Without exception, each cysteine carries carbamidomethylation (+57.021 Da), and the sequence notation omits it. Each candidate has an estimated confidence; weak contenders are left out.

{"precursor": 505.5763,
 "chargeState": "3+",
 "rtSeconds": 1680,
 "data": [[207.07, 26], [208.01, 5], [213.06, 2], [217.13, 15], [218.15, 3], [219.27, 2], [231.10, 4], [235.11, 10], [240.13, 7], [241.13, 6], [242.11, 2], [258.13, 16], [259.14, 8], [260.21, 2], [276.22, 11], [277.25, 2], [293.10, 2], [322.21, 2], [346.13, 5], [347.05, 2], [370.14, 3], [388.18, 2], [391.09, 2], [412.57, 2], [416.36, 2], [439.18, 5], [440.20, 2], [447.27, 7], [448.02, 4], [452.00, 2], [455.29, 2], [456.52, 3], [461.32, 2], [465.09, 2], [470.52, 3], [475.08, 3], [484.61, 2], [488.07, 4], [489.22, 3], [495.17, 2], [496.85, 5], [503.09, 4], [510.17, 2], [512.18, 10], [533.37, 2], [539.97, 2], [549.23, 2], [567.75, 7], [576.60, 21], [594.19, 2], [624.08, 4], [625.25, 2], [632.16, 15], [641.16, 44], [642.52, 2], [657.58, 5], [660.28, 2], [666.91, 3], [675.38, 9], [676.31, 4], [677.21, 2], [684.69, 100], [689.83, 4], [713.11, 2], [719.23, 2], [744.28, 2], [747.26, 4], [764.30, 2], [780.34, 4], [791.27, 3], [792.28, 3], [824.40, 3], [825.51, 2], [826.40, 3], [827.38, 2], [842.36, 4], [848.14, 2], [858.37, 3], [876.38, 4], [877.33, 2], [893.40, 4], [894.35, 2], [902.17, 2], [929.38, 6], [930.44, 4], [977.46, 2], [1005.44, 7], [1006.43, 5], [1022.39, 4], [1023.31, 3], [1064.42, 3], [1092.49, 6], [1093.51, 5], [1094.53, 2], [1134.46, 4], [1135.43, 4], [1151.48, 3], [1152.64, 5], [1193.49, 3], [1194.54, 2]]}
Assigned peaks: {"276.22": "y2", "439.18": "y3", "780.34": "y6", "893.40": "y7", "447.27": "y7 2+", "1022.39": "y8", "512.18": "y8 2+", "1151.48": "y9", "576.60": "y9 2+", "641.16": "y10 2+", "235.11": "b2", "1005.44": "b8", "258.13": "y2-H2O", "675.38": "y11-H2O 2+", "217.13": "b2-H2O", "346.13": "b3-H2O", "207.07": "a2", "632.16": "y10-H2O 2+ or y10-NH3 2+", "684.69": "y11 2+ or b11 2+", "440.20": "y3 13C", "894.35": "y7 13C", "1006.43": "b8 13C", "1023.31": "y8 13C"}
Proposed peptides:
#1 FSEEEIRNAYEK, very high, 99%
Molecular formula: C66H99N17O24
Precursor mass error: +1.4 ppm
Matched intensity: 58%
Source protein: Signal transduction histidine-protein kinase/phosphatase DegS (degS, P13799)
Protein positions: 85-96
Organism: Bacillus subtilis
Precursor neutral mass: 1513.707 Da
Stretches of unproven order: F1-S2, R7-N8, E11-K12

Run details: Origin (species): Bacillus subtilis subsp. subtilis NCIB 3610 = ATCC 6051 = DSM 10. The sample: strain: NCIB 3610; material: pellicle biofilm cells; time: 28 h. enzyme=trypsin. Fragmentation = HCD. Fragments were measured at unit resolution, so match them within 0.5 m/z.